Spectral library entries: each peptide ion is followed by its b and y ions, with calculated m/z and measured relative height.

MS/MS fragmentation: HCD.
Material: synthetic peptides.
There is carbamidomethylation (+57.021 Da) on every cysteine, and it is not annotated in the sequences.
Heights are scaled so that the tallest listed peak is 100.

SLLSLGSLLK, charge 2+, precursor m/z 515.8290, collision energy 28
147.113 4.0 (y1), 201.123 75.0 (b2), 260.197 4.0 (y2), 314.207 12.0 (b3), 373.281 2.0 (y3),
401.239 5.0 (b4), 415.771 8.0 (y8 2+), 460.313 3.0 (y4), 517.334 29.0 (y5), 571.345 3.0 (b6),
630.419 26.0 (y6), 717.451 95.0 (y7), 830.535 100.0 (y8)

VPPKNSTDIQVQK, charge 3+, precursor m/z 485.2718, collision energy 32
147.113 24.0 (y1), 197.128 27.0 (b2), 275.171 17.0 (y2), 308.195 2.0 (y5 2+), 374.240 23.0 (y3),
420.217 5.0 (b8 2+), 476.759 3.0 (b9 2+), 502.298 24.0 (y4), 540.788 8.0 (b10 2+), 580.817 18.0 (y10 2+),
615.382 27.0 (y5), 629.344 100.0 (y11 2+), 677.870 80.0 (y12 2+), 730.409 24.0 (y6), 831.457 8.0 (y7),
839.426 5.0 (b8), 918.489 13.0 (y8), 1032.532 42.0 (y9), 1080.568 8.0 (b10), 1160.627 2.0 (y10)

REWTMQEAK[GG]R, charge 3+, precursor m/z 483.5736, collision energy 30
175.119 14.0 (y1), 236.619 1.0 (b3 2+), 244.651 1.0 (y3 2+), 286.151 6.0 (b2), 287.143 2.0 (b4 2+),
352.663 1.0 (b5 2+), 373.201 2.0 (y5 2+), 417.257 14.0 (y2), 438.721 2.0 (y6 2+), 472.230 15.0 (b3),
488.294 45.0 (y3), 573.278 100.0 (b4), 617.337 73.0 (y4), 704.318 48.0 (b5), 745.395 56.0 (y5),
832.377 12.0 (b6), 876.436 6.0 (y6), 961.420 3.0 (b7)

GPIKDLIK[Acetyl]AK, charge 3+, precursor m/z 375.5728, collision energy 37
147.113 25.0 (y1), 155.081 29.0 (b2), 218.150 38.0 (y2), 268.166 8.0 (b3), 388.255 100.0 (y3),
396.261 4.0 (b4), 429.276 3.0 (y7 2+), 501.340 18.0 (y4), 511.287 13.0 (b5), 614.424 7.0 (y5),
624.372 12.0 (b6), 729.451 15.0 (y6), 857.545 4.0 (y7)

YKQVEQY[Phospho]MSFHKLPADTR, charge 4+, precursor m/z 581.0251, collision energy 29
175.119 4.0 (y1), 276.167 78.0 (y2), 280.145 44.0 (y5 2+), 292.166 23.0 (b2), 388.701 5.0 (b6 2+),
391.194 4.0 (y3), 420.224 17.0 (b3), 462.231 14.0 (y4), 469.264 13.0 (y8 2+), 510.215 4.0 (b7 2+),
519.293 17.0 (b4), 558.588 7.0 (y13 3+), 559.283 100.0 (y5), 586.315 29.0 (y10 2+), 588.272 8.0 (b13 3+),
601.603 8.0 (y14 3+), 648.335 6.0 (b5), 651.835 22.0 (y11 2+), 672.367 18.0 (y6), 720.010 21.0 (y17 3+),
773.350 35.0 (y12 2+), 800.462 6.0 (y7), 825.363 18.0 (b12 2+), 837.379 6.0 (y13 2+), 881.905 5.0 (b13 2+)